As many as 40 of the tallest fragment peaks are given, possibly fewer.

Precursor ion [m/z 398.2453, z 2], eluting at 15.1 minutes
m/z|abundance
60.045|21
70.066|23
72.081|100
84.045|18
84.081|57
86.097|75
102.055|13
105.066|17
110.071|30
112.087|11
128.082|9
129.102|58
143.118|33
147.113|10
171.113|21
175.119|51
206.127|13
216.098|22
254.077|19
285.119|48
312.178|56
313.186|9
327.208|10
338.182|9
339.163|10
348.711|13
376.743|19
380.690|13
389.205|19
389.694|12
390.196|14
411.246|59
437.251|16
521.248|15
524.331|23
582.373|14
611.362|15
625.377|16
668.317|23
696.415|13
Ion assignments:
| m/z | ion |
|---|---|
| 72.081 | Imm-V |
| 86.097 | Imm-L/I |
| 129.102 | y1-18 |
| 84.081 | Imm-K-17 |
| 143.118 | a2 |
| 110.071 | Imm-H |
| 171.113 | b2 |
| 625.377 | y5 |
| 348.711 | y6^2 |
| 696.415 | y6 |
| 147.113 | y1 |
Peptide: VAGIHK[Carbamyl]K
Conf.: 30%
Other contenders: something unlisted 70%
Measured neutral mass: 794.476 Da

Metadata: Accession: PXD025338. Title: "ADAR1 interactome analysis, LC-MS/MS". Sample organism: Homo sapiens. Sample details: strain: HEK-293T; material: cells. The protease here was trypsin. The measurements used Q Exactive as the mass spectrometer and HCD for fragmentation.